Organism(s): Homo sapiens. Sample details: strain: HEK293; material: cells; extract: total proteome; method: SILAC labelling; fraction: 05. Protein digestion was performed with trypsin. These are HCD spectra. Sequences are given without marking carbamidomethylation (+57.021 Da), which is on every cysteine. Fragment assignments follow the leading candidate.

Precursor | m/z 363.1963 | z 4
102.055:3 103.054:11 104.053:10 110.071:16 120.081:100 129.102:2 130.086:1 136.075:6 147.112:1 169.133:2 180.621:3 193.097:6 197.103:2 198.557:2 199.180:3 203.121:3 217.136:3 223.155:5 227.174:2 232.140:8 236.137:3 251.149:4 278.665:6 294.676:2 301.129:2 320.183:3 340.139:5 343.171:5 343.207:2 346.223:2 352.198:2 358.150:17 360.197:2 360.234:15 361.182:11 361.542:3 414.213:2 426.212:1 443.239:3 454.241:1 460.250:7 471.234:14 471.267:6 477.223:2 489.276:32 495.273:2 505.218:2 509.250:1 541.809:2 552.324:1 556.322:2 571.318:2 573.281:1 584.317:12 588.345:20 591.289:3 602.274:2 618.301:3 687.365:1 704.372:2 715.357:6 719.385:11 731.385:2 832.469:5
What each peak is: 102.055 = imm(E); 104.053 = imm(M); 110.071 = imm(H); 120.081 = imm(F); 129.102 = y1-H2O; 130.086 = y1-NH3; 136.075 = imm(Y); 147.112 = y1; 180.621 = y3^2; 199.180 = internal II-CO; 223.155 = internal HI-CO; 227.174 = internal II; 236.137 = y4-H2O^2; 251.149 = internal HI; 294.676 = y5^2; 301.129 = internal YH; 343.171 = internal EGR; 343.207 = y3-NH3; 358.150 = internal GYH; 360.197 = y6^2; 360.234 = y3; 361.542 = y9^3; 414.213 = internal YHI; 471.234 = internal GYHI; 471.267 = y4-H2O; 477.223 = a4; 489.276 = y4; 495.273 = internal HIIM; 505.218 = b4; 541.809 = y9^2; 571.318 = y5-NH3; 588.345 = y5; 618.301 = b5; 719.385 = y6; 731.385 = b6; 832.469 = y7
Sequences that fit:
1. FGYHIIMVEGRK | 99%
PTMs: none
Precursor mass error: -2.6 ppm
Share of listed intensity explained: 74%
Protein match: Peptidyl-prolyl cis-trans isomerase NIMA-interacting 4 (PIN4, Q9Y237)
Residues the ladder does not order: F1-Y3, G10-R11